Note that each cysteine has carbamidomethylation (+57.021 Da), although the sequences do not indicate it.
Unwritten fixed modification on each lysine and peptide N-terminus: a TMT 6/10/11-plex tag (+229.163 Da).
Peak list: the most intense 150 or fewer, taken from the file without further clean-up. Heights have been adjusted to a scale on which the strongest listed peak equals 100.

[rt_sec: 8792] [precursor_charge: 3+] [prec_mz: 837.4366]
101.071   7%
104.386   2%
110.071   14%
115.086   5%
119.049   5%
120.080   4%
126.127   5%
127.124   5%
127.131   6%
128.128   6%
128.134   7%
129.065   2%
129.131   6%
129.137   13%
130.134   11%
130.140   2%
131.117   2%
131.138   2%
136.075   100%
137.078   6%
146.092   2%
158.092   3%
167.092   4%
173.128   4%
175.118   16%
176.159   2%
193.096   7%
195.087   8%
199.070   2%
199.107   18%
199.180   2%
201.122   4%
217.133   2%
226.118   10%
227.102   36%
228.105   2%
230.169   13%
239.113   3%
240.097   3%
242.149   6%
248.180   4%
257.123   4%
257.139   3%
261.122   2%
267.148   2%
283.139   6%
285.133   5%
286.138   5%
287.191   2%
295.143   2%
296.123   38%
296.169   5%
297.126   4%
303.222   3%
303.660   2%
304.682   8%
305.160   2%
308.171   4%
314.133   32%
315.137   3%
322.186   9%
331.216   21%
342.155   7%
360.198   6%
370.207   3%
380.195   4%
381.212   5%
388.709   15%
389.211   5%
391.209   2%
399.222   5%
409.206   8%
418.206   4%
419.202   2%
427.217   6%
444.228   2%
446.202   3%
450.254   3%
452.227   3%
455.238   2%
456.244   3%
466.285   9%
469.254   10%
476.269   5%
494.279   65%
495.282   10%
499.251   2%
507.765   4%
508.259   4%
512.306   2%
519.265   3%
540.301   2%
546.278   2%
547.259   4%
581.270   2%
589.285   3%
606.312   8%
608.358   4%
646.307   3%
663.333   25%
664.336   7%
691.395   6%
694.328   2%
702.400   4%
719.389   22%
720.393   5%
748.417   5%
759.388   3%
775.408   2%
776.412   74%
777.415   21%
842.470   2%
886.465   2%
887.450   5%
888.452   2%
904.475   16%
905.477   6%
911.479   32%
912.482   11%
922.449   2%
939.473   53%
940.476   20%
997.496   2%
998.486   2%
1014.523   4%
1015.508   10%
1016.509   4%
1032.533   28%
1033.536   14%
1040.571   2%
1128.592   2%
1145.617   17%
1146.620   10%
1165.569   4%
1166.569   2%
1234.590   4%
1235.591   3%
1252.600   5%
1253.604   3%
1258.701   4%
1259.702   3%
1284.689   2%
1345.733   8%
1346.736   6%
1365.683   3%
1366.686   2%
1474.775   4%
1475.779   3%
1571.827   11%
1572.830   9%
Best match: TYPQGYPESLIQQLGHFFR (confident, 99%)
Mods: only the fixed ones
Chemical formula: C115[13C]4H173N28[15N]O31
Theoretical neutral mass: 2509.2957 Da
Precursor error: -3.1 ppm
Bond coverage: 17 of 18
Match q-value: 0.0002
Source protein: Mesothelin (Msln, Q61468)
Ions assigned: 101.071: imm. Q | 110.071: imm. H | 120.080: imm. F | 126.127: reporter | 127.124: reporter | 127.131: reporter | 128.128: reporter | 128.134: reporter | 129.131: reporter | 129.137: reporter | 130.134: reporter | 130.140: reporter | 131.138: reporter | 136.075: imm. Y | 137.078: imm. Y 13C | 158.092: y1-NH3 | 167.092: internal-GH-CO | 173.128: internal-SL-CO | 175.118: y1 | 195.087: internal-GH | 199.107: internal-PE-CO | 201.122: internal-SL | 226.118: internal-PQ | 227.102: internal-PE | 228.105: internal-PE 13C | 230.169: whole tag | 242.149: internal-IQ | 257.123: internal-QQ | 257.139: internal-HF-CO | 261.122: internal-YP | 283.139: internal-PQG | 285.133: internal-HF | 295.143: y4-NH3^2 | 296.123: internal-PES-H2O | 297.126: internal-PES-H2O 13C | 303.222: a1 | 303.660: y4^2 | 305.160: y2-NH3 | 308.171: internal-LGH | 314.133: internal-PES | 315.137: internal-PES 13C | 322.186: y2 | 331.216: b1 | 342.155: internal-GHF | 370.207: internal-IQQ | 380.195: y6-NH3^2 | 388.709: y6^2 | 389.211: y6^2 13C | 427.217: internal-PESL | 444.228: y7-NH3^2 | 446.202: internal-YPQG | 452.227: y3-NH3 | 455.238: internal-LGHF | 466.285: a2 | 469.254: y3 | 476.269: b2-H2O | 494.279: b2 | 495.282: b2 13C | 508.259: y8-NH3^2 | 540.301: internal-PESLI | 589.285: y4-NH3 | 606.312: y4 | 646.307: y5-NH3 | 663.333: y5 | 664.336: y5 13C | 691.395: a4 | 719.389: b4 | 720.393: b4 13C | 748.417: a5 | 759.388: b5-NH3 | 776.412: b5 | 777.415: b5 13C | 887.450: y7-NH3 | 888.452: y7-NH3 13C | 904.475: y7 | 905.477: y7 13C | 911.479: a6 | 912.482: a6 13C | 922.449: b6-NH3 | 939.473: b6 | 940.476: b6 13C | 1015.508: y8-NH3 | 1016.509: y8-NH3 13C | 1032.533: y8 | 1033.536: y8 13C | 1128.592: y9-NH3 | 1145.617: y9 | 1146.620: y9 13C | 1165.569: b8 | 1166.569: b8 13C | 1234.590: b9-H2O | 1235.591: b9-H2O 13C | 1252.600: b9 | 1253.604: b9 13C | 1258.701: y10 | 1259.702: y10 13C | 1345.733: y11 | 1346.736: y11 13C | 1365.683: b10 | 1366.686: b10 13C | 1474.775: y12 | 1475.779: y12 13C | 1571.827: y13 | 1572.830: y13 13C

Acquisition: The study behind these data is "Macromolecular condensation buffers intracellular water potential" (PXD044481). Material from Mus musculus was analysed. Experimental condition: material: primary lung fibroblasts; tmt channels: control, hypoosmotic, hyperosmotic, low temperature, high temperature (duplicates) mixed in one run. Digestion of the proteins employed trypsin. MS2 spectra: HCD, acquired on Q Exactive.